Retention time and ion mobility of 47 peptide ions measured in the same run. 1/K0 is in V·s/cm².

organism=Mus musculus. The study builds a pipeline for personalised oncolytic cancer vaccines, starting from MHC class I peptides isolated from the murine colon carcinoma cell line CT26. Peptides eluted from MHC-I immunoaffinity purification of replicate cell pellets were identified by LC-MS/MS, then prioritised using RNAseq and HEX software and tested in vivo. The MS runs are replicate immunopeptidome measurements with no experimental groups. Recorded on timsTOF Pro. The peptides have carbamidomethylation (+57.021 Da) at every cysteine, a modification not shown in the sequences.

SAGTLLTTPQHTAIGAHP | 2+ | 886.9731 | 16.5 min | 1.180
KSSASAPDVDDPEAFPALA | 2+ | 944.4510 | 22.6 min | 1.141
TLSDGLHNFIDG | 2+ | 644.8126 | 22.5 min | 0.942
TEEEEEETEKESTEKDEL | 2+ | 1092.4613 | 12.4 min | 1.217
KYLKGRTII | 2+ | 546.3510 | 10.5 min | 0.932
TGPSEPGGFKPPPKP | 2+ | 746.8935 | 13.2 min | 1.054
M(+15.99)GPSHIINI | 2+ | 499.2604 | 17.4 min | 0.844
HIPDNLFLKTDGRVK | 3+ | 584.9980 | 16.7 min | 0.892
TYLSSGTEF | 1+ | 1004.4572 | 20.5 min | 1.181
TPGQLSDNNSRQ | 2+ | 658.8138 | 8.8 min | 0.938
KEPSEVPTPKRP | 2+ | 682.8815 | 10.0 min | 0.994
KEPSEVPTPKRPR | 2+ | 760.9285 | 9.2 min | 1.026
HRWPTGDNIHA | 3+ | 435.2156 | 11.2 min | 0.798
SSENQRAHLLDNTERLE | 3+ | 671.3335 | 13.5 min | 0.893
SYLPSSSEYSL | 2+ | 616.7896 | 23.0 min | 0.944
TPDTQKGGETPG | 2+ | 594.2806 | 3.5 min | 0.877
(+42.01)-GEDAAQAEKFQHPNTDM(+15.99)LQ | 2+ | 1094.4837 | 17.2 min | 1.251
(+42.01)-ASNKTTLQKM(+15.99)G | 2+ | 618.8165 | 9.1 min | 0.941
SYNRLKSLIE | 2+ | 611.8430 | 17.4 min | 0.965
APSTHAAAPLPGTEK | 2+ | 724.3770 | 12.3 min | 1.033
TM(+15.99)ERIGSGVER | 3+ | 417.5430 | 8.6 min | 0.775
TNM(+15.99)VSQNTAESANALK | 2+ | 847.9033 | 12.1 min | 1.107
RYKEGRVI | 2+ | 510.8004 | 10.1 min | 0.880
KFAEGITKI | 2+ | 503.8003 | 14.0 min | 0.862
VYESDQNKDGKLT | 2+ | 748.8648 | 11.0 min | 1.066
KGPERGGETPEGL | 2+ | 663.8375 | 10.4 min | 0.986
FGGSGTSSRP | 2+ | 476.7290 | 3.8 min | 0.792
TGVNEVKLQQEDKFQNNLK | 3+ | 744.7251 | 14.7 min | 0.992
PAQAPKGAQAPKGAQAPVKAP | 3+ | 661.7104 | 11.8 min | 1.037
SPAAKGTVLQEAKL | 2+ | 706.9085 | 14.6 min | 1.043
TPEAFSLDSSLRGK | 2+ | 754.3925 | 17.6 min | 1.094
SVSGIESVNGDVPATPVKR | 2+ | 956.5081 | 15.9 min | 1.223
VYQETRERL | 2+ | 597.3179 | 10.0 min | 0.965
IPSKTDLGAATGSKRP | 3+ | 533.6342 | 14.1 min | 0.881
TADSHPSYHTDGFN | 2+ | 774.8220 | 11.3 min | 1.040
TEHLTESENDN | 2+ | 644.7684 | 8.1 min | 0.926
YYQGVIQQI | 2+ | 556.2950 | 22.1 min | 0.904
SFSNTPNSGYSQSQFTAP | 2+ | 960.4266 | 19.9 min | 1.147
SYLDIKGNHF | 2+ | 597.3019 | 17.0 min | 0.941
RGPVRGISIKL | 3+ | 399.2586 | 16.1 min | 0.752
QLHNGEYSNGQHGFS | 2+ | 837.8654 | 10.3 min | 1.075
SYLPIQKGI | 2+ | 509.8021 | 19.4 min | 0.871
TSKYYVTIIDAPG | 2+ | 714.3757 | 21.1 min | 1.032
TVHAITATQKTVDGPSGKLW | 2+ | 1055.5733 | 16.9 min | 1.282
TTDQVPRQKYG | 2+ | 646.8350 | 9.2 min | 0.957
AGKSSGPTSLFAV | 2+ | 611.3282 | 21.0 min | 0.936
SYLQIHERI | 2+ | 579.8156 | 14.9 min | 0.959